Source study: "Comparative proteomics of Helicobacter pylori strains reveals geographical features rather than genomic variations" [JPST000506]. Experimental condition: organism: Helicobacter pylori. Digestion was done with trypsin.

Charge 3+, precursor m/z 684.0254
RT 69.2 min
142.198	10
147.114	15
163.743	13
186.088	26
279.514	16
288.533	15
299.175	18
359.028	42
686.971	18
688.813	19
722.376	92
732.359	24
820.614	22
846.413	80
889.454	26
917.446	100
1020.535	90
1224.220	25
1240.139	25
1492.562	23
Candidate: IRDFEANAIGQIGEEFLK
Match probability: 0.90
PTMs: none
Chemical formula: C92H144N24O29
Error: +0.6 ppm
Cleavages seen: 6 of 17
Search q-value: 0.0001
Residues whose order the peaks leave open: I1-A6, G10-I12, G13-L17
What each peak is:
| m/z | ion |
|---|---|
| 917.446 | b8 |
| 722.376 | y6 |
| 1020.535 | y9 |
| 846.413 | b7 |
| 889.454 | a8 |
| 186.088 | int AN |
| 732.359 | b6 |
| 147.114 | y1 |